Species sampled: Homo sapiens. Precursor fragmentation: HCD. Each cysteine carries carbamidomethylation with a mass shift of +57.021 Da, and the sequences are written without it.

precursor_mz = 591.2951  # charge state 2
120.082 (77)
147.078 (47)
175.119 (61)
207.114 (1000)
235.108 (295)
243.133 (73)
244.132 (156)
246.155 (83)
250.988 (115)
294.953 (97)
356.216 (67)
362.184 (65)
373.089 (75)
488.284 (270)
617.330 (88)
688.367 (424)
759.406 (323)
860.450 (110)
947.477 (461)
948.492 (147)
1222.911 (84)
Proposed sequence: SFSTAAEELAR
Assignment confidence: 99%
Modifications: none
Elemental formula: C50H80N14O19
Theoretical neutral mass: 1180.5724 Da
Precursor mass error: +2.7 ppm
Intensity explained: 83%
Backbone bonds with an ion: 8 of 10
Protein match: Disabled homolog 2-interacting protein (DAB2IP, Q5VWQ8)
Neutral mass: 1180.576 Da
Order not fixed by the main ion series: S1-F2, E8-L9
Annotated peaks: [(175.119, "y1 +R"), (246.155, "y2 +A"), (488.284, "y4 +EL"), (617.330, "y5 +E"), (688.367, "y6 +A"), (759.406, "y7 +A"), (860.450, "y8 +T"), (947.477, "y9 +S"), (235.108, "b2 +SF"), (207.114, "a2"), (243.133, "int. EL"), (244.132, "int. TAA"), (120.082, "imm F")]